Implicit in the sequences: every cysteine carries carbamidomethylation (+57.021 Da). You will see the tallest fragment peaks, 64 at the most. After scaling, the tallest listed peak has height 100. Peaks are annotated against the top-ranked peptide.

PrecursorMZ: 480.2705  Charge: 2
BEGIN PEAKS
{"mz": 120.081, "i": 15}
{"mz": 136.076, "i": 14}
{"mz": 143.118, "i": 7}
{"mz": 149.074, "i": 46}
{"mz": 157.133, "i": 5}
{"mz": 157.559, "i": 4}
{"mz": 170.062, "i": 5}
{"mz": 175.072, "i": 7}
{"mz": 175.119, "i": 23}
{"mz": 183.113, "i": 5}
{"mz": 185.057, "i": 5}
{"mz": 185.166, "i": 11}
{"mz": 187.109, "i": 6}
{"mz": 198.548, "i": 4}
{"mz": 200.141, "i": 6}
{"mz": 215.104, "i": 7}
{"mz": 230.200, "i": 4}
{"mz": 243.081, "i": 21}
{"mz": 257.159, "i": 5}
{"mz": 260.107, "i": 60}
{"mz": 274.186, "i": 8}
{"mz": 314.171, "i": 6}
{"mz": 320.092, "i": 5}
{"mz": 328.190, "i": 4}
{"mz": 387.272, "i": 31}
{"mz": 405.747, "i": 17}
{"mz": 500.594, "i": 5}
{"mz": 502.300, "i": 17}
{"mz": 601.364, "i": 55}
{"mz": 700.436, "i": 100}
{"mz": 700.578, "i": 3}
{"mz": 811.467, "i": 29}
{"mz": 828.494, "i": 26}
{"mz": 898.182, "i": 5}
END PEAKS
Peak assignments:
mz,ion
175.12,y1
187.11,int. VD-CO
215.10,int. VD
243.08,b2-NH3
257.16,y2-NH3
260.11,b2
274.19,y2
314.17,int. VVD
387.27,y3
405.75,y7-H2O^2+
502.30,y4
601.36,y5
700.44,y6
811.47,y7-NH3
828.49,y7
Possible sequences:
1. MQVVDLVR	0.99
Modifications: none | Chemical formula: C41H74N12O12S | Monoisotopic mass: 958.5270 Da | Bonds covered: 7 of 7 | Peptide ends: one end was not made by the enzyme | Residues the ladder does not order: none

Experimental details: Species: Homo sapiens. Recorded for this sample: material: laser-microdissected kidney biopsy tissue (FFPE); clinical group: idiopathic nephrotic syndrome. Protease for the digest: trypsin. Run on Orbitrap Exploris 480, fragmented with HCD.